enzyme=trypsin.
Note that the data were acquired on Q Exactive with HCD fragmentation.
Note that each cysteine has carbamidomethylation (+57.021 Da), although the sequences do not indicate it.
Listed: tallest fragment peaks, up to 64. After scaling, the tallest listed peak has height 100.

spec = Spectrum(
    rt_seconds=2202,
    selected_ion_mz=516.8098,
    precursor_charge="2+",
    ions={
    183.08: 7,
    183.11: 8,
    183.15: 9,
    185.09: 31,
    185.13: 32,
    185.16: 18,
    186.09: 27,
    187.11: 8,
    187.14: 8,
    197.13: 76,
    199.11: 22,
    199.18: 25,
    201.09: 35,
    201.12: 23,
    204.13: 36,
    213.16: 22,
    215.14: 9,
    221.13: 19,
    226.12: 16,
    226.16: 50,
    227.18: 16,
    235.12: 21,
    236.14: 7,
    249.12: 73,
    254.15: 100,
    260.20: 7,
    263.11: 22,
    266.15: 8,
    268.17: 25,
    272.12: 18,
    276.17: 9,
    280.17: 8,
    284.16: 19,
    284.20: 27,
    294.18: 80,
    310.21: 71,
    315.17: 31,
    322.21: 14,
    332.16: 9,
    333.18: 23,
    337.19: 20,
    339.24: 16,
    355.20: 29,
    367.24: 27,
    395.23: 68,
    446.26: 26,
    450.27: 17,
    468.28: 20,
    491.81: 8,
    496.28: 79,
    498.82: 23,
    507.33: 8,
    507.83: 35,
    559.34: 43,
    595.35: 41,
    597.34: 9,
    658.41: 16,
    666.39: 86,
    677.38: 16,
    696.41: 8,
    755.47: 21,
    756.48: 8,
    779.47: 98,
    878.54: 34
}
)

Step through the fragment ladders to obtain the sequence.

The precursor, m/z 516.8098 with charge state 2+, has neutral mass 1031.605 Da.

Beginning at water plus a proton (19.018), read the y ions from the C-terminus:
y2 294.18: +275.16 = a gap that fits F + K (order open)
y3 395.23: +101.05 = T
y4 496.28: +101.05 = T
y5 595.35: +99.07 = V
y6 666.39: +71.04 = A
y7 779.47: +113.08 = L/I
y8 878.54: +99.07 = V
Going from the last y ion to the whole peptide (MH+): 154.07 = a gap that fits G + P (order open)

In the b series, reading runs from the N-terminus and begins at a proton (1.007):
b 254.15: +253.14 = a gap that fits P + R (order open)
b 367.24: +113.09 = L/I

That gives [154.07]VLAVTT[275.16]; these steps do not settle the rest. L is written for L/I.

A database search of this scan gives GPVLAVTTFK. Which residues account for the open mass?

Gap 154.07 -> GP (154.074)
Gap 275.16 -> FK (275.163)
The whole peptide comes to 1031.602 Da, against 1031.605 measured.

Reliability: firm
Identified fragments: b3 254.15, y7 779.47, y6 666.39, y2 294.18, y4 496.28, int PVL 310.21, y3 395.23, a3 226.16, y5 595.35, y8 878.54, int VLA 284.20, b4 367.24, a4 339.24, y2-H2O 276.17, b3-H2O 236.14